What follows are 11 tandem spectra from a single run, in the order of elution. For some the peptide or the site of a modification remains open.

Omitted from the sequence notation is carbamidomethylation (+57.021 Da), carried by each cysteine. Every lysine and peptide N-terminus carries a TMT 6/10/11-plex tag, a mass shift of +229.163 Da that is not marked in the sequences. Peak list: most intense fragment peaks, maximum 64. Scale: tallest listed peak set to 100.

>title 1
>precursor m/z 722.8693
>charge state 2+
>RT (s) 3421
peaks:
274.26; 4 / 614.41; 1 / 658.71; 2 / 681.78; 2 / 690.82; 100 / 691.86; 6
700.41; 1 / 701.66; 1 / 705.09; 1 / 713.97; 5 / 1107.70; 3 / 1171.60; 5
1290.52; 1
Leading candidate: TM[Oxidation]SYAGSVEVR
Confidence: about even
Other candidates: none
Annotation:
274.26: y2
713.97: precursor-H2O^2
1171.60: b9

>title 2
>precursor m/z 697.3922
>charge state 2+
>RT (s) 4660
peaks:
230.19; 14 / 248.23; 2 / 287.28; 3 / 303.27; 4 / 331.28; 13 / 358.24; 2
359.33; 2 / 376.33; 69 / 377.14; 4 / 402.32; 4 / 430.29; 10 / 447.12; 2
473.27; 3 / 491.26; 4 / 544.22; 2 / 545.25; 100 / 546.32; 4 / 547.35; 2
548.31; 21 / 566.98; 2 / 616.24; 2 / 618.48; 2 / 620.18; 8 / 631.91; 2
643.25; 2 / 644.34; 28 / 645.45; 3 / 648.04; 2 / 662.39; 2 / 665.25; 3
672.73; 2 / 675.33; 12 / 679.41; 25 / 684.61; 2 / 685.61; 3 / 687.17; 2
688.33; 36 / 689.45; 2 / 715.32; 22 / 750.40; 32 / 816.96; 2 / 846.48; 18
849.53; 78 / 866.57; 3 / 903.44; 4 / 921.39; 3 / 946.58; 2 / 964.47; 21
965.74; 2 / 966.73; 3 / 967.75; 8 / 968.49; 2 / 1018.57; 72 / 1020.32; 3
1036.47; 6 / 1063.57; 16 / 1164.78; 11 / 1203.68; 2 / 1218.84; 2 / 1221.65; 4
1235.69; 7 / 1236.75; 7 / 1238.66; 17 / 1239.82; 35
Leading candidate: TVDVAMGDK
Confidence: almost certain
Other candidates: none
Annotation:
303.27: a1
331.28: b1
358.24: y1-H2O
376.33: y1
377.14: y1 13C
402.32: a2
430.29: b2
473.27: y2-H2O
491.26: y2
545.25: b3
546.32: b3 13C
548.31: y3
644.34: b4
645.45: b4 13C
679.41: y4
688.33: precursor-H2O^2
715.32: b5
750.40: y5
846.48: b6
849.53: y6
903.44: b7
946.58: y7-H2O
964.47: y7
1018.57: b8
1063.57: y8

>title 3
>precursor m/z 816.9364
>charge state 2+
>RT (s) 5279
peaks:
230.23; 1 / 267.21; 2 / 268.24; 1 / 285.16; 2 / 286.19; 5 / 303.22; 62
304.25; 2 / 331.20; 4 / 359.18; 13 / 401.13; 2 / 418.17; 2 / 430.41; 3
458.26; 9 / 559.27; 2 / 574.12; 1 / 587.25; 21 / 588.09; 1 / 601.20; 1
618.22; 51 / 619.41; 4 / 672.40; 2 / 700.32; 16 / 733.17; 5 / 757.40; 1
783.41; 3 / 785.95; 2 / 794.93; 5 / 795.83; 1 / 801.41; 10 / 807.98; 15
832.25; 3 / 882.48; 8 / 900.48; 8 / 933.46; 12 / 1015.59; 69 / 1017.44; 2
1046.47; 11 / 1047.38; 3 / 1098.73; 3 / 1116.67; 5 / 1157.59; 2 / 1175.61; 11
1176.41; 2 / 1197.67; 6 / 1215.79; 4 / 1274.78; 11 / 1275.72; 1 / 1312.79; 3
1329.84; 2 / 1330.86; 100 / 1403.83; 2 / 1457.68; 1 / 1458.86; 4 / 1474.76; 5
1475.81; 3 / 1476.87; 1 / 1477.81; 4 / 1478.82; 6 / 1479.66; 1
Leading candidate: EVEITVDTVDQR
Confidence: almost certain
Other candidates: none
Annotation:
285.16: y2-H2O
286.19: y2-NH3
303.22: y2
331.20: a1
359.18: b1
401.13: y3-NH3
418.17: y3
430.41: a2
458.26: b2
559.27: a3
587.25: b3
588.09: b3 13C
618.22: y5
619.41: y5 13C
700.32: b4
733.17: y6
783.41: b5-H2O
801.41: b5
807.98: precursor-H2O^2
832.25: y7
882.48: b6-H2O
900.48: b6
933.46: y8
1015.59: b7
1046.47: y9
1047.38: y9 13C
1098.73: b8-H2O
1116.67: b8
1175.61: y10
1176.41: y10 13C
1197.67: b9-H2O
1215.79: b9
1274.78: y11
1275.72: y11 13C
1312.79: b10-H2O
1330.86: b10
1458.86: b11

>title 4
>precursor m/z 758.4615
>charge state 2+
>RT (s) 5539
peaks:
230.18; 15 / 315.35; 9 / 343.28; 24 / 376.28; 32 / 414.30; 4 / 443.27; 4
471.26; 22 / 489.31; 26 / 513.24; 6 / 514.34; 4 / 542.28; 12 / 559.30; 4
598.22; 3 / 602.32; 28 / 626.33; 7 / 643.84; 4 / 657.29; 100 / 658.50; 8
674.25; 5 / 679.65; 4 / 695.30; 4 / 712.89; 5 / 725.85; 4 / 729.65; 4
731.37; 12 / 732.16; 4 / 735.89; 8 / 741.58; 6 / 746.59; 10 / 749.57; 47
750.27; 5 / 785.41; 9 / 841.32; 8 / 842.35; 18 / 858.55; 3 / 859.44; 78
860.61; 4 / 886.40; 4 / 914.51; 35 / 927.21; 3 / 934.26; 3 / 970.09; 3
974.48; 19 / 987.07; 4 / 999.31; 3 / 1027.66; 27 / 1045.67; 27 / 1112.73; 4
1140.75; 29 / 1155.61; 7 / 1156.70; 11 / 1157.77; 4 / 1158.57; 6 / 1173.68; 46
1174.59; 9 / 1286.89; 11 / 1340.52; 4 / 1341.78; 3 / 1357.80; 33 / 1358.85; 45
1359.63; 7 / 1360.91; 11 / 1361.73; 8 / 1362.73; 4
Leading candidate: IQADQELLK
Confidence: almost certain
Other candidates: none
Annotation:
315.35: a1
343.28: b1
376.28: y1
443.27: a2
471.26: b2
489.31: y2
542.28: b3
602.32: y3
657.29: b4
731.37: y4
749.57: precursor-H2O^2
785.41: b5
842.35: y5-NH3
859.44: y5
860.61: y5 13C
886.40: a6
914.51: b6
974.48: y6
1027.66: b7
1045.67: y7
1140.75: b8
1155.61: y8-H2O
1156.70: y8-NH3
1157.77: y8-NH3 13C
1173.68: y8
1174.59: y8 13C

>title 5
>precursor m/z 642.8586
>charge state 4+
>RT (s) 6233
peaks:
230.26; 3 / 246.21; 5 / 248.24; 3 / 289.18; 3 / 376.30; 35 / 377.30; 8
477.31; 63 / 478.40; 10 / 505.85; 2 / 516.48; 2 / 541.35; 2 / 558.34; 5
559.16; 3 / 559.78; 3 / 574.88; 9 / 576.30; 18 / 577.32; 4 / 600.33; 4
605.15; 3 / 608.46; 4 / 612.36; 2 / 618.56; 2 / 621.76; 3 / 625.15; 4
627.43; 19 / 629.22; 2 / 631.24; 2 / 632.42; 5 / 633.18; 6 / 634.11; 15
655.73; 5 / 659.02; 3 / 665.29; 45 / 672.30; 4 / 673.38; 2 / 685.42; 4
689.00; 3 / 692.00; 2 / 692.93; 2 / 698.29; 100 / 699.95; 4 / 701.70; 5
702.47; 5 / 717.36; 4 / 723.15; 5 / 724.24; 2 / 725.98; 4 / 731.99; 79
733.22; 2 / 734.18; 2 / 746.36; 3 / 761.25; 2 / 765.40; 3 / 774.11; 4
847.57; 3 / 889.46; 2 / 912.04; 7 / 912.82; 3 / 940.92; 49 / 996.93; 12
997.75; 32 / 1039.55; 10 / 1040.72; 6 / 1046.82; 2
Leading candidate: FYSVVSHVPAETFEGLVTK
Confidence: almost certain
Other candidates: none
Annotation:
376.30: y1
477.31: y2
478.40: y2 13C
558.34: y3-H2O
574.88: b8^2
576.30: y3
577.32: y3 13C
627.43: b3
659.02: b10^2
746.36: y5
774.11: b12^2
847.57: b13^2
912.04: b14^2
940.92: b15^2
996.93: b16^2

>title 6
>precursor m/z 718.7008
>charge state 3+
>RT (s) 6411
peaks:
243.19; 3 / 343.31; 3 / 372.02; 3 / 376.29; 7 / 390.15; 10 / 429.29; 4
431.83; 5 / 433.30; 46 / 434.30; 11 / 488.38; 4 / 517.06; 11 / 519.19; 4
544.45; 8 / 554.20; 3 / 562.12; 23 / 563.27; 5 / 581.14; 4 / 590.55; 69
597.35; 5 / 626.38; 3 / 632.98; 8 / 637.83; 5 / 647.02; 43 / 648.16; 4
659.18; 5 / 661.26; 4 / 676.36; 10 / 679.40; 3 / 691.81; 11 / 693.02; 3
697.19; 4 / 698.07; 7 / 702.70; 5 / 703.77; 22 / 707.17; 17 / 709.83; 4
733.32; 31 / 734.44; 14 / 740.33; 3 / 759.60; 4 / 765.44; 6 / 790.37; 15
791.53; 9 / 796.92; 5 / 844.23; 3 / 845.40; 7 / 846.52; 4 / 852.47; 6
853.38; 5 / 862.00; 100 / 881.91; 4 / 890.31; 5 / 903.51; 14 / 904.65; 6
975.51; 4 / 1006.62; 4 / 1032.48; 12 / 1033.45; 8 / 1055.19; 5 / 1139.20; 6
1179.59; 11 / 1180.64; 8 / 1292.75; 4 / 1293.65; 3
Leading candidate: ISCAELEM[Oxidation]LEGNEGK
Confidence: almost certain
Other candidates: none
Annotation:
343.31: b1
376.29: y1
431.83: y6^2
433.30: y2
434.30: y2 13C
488.38: y7^2
517.06: b7^2
562.12: y8^2
590.55: b8^2
626.38: y9^2
637.83: b9-H2O^2
647.02: b9^2
661.26: b4
676.36: y4
733.32: y5
734.44: y5 13C
790.37: b5
791.53: b5 13C
796.92: b12^2
845.40: y6-NH3
846.52: y6-NH3 13C
852.47: b13-H2O^2
903.51: b6
904.65: b6 13C
975.51: y7
1032.48: b7
1033.45: b7 13C
1179.59: b8
1180.64: b8 13C
1292.75: b9
1293.65: b9 13C

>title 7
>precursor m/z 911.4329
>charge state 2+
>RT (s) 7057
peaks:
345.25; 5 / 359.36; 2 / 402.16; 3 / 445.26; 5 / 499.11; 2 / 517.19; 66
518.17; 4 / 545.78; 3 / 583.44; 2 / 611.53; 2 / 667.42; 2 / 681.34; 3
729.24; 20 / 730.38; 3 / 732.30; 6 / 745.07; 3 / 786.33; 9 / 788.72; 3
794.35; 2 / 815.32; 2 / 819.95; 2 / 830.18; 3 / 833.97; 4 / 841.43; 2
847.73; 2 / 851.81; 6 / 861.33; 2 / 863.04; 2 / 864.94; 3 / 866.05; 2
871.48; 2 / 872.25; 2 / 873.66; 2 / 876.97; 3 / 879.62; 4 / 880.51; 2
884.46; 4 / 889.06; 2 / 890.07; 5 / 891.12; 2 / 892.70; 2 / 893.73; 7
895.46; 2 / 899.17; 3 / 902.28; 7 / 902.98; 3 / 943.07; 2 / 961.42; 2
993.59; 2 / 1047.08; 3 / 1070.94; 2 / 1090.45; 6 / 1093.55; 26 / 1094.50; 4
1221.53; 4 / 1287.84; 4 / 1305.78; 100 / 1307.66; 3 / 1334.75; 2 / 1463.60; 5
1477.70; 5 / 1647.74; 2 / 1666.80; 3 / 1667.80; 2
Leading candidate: DGDPDTMEMLELAR
Confidence: almost certain
Other candidates: none
Annotation:
345.25: b1
402.16: b2
517.19: b3
518.17: b3 13C
583.44: y5-H2O
729.24: b5
730.38: b5 13C
732.30: y6
961.42: b7
1090.45: b8
1093.55: y9
1094.50: y9 13C
1221.53: b9
1305.78: y11
1463.60: b11
1477.70: y13
1647.74: b13

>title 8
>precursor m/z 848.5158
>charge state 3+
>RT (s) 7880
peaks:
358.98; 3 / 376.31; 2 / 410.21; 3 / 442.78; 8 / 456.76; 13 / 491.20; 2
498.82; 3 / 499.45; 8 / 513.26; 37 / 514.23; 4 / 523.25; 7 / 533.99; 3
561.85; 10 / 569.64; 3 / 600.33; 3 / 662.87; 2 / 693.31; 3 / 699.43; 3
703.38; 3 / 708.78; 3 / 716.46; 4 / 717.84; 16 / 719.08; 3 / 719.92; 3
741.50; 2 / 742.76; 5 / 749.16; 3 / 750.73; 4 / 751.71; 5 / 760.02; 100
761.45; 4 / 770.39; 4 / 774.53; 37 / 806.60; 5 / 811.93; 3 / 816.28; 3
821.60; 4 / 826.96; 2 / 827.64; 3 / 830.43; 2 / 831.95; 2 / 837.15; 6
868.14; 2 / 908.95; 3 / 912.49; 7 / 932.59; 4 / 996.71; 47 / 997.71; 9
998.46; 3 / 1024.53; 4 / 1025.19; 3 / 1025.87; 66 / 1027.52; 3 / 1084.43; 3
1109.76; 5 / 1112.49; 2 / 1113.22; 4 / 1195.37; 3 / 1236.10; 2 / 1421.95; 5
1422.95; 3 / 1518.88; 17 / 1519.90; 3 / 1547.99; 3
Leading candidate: EKPVIPPSQLPEAVQALIR
Confidence: almost certain
Other candidates: none
Annotation:
456.76: b4^2
498.82: y9^2
513.26: b5^2
561.85: b6^2
600.33: y5
662.87: y12^2
716.46: b2
717.84: b9^2
760.02: y14^2
774.53: b10^2
996.71: y9
997.71: y9 13C
1025.87: b5
1109.76: y10
1421.95: y13
1422.95: y13 13C
1518.88: y14
1519.90: y14 13C
1547.99: b10

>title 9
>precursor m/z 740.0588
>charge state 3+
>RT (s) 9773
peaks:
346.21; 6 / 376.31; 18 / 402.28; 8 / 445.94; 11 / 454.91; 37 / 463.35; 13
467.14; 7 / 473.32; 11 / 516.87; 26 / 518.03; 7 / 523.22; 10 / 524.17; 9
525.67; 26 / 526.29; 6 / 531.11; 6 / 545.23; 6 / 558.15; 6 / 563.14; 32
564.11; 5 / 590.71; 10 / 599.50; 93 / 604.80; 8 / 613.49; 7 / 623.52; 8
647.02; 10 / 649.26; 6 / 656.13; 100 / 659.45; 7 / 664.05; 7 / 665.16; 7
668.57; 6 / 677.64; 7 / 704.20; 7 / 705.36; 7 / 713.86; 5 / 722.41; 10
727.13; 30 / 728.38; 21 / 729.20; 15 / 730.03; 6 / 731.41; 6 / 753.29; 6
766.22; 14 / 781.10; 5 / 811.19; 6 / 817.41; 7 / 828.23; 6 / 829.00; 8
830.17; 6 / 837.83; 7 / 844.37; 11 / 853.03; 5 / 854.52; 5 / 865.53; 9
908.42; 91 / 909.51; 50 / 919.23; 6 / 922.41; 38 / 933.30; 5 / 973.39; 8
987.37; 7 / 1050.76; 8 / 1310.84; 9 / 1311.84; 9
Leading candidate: QFTFPTVFLPFTPSM[Oxidation]GR
Confidence: highly likely
Other candidates: none
Annotation:
445.94: y8-H2O^2
454.91: y8^2
545.23: y5-H2O
563.14: y5
564.11: y5 13C
599.50: b8^2
647.02: b9-H2O^2
656.13: b9^2
753.29: b4
908.42: y8
909.51: y8 13C
1050.76: b7
1310.84: b9

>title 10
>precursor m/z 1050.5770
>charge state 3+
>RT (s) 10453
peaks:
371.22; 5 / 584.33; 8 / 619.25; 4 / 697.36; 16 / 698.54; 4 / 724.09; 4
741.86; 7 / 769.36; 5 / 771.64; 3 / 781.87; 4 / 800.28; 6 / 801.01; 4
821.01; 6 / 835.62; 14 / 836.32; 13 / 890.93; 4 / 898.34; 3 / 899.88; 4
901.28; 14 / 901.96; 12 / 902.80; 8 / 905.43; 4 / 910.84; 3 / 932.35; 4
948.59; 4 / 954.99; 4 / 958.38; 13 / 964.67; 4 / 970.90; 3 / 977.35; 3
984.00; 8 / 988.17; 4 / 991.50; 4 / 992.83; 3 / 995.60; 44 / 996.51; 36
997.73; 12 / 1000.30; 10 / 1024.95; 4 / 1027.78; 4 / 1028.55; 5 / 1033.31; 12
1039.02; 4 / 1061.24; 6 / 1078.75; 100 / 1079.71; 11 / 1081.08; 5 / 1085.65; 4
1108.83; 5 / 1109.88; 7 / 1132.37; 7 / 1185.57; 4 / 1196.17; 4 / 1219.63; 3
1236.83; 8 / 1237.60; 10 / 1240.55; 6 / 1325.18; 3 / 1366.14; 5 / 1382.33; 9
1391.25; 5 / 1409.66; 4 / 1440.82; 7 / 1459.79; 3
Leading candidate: LLQLPSTPDEAFGAMIQLPEPTTVVPR
Confidence: highly likely
Other candidates: none
Annotation:
371.22: y3
584.33: b3
697.36: b4
698.54: b4 13C
769.36: y7
835.62: b14^2
901.28: b15^2
964.67: b7-H2O
995.60: y9
1108.83: y10
1236.83: y11

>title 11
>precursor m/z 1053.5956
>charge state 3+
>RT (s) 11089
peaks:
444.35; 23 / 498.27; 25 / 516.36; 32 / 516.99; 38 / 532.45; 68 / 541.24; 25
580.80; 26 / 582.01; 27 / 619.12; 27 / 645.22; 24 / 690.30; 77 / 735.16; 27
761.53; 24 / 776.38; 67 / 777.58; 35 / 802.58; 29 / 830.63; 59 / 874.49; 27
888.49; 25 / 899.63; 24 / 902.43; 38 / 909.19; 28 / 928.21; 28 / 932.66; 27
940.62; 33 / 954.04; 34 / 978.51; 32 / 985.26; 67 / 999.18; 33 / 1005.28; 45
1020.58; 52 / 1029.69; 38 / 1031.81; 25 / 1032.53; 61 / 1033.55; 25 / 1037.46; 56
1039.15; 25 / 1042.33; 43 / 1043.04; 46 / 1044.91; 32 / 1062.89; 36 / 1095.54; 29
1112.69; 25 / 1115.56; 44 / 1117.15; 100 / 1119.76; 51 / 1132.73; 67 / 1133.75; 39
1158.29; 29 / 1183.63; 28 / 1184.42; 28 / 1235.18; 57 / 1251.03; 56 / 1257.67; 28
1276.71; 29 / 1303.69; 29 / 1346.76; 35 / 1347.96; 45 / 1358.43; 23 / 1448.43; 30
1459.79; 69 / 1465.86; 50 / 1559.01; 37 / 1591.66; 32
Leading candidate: DVFVALGTPAEEAAVIADVLITSDKR
Confidence: highly likely
Other candidates: none
Annotation:
444.35: b2
532.45: y2
580.80: y8^2
690.30: b4
761.53: b5
874.49: b6
1032.53: b8
1033.55: b8 13C
1183.63: b10-NH3
1235.18: y22^2
1257.67: y9-H2O
1346.76: y10
1358.43: y24^2
1459.79: y11
1559.01: y12

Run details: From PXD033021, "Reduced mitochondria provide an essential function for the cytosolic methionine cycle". Sample from Paratrimastix pyriformis. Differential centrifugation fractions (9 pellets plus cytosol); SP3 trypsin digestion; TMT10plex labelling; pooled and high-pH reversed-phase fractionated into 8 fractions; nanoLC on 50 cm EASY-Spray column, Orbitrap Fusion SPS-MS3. Recorded for this sample: material: cells; tmt channels: differential centrifugation subcellular fractions (LOPIT). The digestion used trypsin. Fragmentation: CID; instrument: Orbitrap Fusion. Fragment m/z values are accurate only to about 0.5.